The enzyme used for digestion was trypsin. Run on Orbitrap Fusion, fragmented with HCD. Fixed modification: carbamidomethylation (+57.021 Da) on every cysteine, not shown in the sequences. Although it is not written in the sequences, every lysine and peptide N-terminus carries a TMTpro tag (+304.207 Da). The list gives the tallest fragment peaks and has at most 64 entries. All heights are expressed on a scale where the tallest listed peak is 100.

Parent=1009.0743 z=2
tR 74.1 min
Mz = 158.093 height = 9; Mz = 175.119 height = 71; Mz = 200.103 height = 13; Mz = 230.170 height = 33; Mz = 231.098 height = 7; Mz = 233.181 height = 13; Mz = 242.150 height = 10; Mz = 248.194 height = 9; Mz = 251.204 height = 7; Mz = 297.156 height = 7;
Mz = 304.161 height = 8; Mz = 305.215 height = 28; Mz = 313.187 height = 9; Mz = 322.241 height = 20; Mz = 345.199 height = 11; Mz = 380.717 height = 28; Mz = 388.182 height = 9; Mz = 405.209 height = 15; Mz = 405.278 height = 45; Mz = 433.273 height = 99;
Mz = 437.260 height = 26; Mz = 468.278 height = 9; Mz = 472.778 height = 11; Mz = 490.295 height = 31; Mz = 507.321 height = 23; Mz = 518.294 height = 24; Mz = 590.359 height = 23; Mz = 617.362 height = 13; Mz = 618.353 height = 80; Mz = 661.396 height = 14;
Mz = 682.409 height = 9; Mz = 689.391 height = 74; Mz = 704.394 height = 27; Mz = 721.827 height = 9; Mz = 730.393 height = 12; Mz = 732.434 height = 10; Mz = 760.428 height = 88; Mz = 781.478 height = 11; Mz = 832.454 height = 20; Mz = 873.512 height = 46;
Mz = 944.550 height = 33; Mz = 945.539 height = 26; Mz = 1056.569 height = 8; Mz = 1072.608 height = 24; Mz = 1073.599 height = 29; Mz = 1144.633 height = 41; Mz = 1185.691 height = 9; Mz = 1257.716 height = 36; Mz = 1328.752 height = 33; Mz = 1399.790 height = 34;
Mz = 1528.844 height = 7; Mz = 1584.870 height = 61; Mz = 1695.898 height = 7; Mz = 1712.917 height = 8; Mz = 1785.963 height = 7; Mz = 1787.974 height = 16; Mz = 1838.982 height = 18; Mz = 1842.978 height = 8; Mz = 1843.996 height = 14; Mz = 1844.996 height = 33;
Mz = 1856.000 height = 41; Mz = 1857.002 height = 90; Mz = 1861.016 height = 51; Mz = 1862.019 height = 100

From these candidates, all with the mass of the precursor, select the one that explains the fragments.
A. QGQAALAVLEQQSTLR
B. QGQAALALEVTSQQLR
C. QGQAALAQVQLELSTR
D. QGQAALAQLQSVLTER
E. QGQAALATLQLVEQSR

D - QGQAALAQLQSVLTER.

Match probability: 99%
What each peak is: 175.119 y1; 304.161 y2; 405.209 y3; 518.294 y4; 617.362 y5; 704.394 y6; 832.454 y7; 945.539 y8; 1073.599 y9; 1144.633 y10; 1257.716 y11; 1328.752 y12; 1399.790 y13; 1584.870 y15; 433.273 b1; 490.295 b2; 618.353 b3; 689.391 b4; 760.428 b5; 873.512 b6; 944.550 b7; 1072.608 b8; 1185.691 b9; 158.093 y1-NH3; 388.182 y3-NH3; 1056.569 y9-NH3; 405.278 a1; 590.359 a3; 661.396 a4; 732.434 a5; 200.103 int QA; 231.098 int TE; 242.150 int QL; 313.187 int LAQ; 305.215 intact tag